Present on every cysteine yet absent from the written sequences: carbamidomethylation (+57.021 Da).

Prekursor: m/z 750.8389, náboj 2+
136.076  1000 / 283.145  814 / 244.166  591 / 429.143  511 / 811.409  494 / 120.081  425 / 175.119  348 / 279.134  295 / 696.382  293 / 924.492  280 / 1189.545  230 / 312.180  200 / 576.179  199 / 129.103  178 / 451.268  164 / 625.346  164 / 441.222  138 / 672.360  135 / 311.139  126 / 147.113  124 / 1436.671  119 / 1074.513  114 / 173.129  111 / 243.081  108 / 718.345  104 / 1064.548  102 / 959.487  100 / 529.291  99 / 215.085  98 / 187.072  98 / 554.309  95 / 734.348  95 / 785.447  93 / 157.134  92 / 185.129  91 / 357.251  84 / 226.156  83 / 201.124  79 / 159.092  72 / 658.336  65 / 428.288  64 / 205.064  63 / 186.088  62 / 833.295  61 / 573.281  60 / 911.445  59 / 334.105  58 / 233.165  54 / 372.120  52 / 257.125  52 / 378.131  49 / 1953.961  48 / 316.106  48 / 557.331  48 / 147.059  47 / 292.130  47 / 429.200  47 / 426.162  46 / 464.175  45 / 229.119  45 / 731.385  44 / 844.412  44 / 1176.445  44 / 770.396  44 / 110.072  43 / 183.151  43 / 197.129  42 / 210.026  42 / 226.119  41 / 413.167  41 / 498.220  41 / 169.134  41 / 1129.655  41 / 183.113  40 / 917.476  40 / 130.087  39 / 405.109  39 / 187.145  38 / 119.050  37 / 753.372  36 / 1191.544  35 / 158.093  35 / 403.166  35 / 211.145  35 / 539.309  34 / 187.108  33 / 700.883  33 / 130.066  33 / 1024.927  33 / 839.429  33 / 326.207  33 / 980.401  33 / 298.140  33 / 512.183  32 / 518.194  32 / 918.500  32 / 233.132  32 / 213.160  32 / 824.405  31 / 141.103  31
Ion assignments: 175.119: y1 +R; 312.180: y2 +H; 441.222: y3 +E; 554.309: y4 +L; 625.346: y5 +A; 696.382: y6 +A; 811.409: y7 +D; 924.492: y8 +I; 158.093: y1-NH3; 110.072: imm. H
Match: CVEGMIDAALEHR
Chance of being right: 0.90
Modifications: only the fixed ones; Calculated mass: 1499.6861 Da; Error: -15.2 ppm; Matched intensity: 19%; Bonds covered: 8 of 12; Neutral mass: 1499.663 Da; Residues whose order the peaks leave open: C1-M5

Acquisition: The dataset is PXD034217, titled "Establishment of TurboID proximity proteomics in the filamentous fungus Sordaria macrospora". Organism of origin: Sordaria macrospora. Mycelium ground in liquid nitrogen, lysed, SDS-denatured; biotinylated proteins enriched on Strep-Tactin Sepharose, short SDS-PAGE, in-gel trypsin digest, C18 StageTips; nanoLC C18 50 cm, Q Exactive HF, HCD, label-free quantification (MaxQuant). The sample: material: mycelium; medium: Sordaria Westergaard's medium with 50 nM biotin and 40 mg/L arginine; time: 4 days growth; treatment: biotin boost 10 µM, 30 min; extract: biotin affinity purification (Strep-Tactin). Protein digestion was performed with trypsin. Spectrometer: Q Exactive HF. Note that fragments of known charge are reported as if singly charged.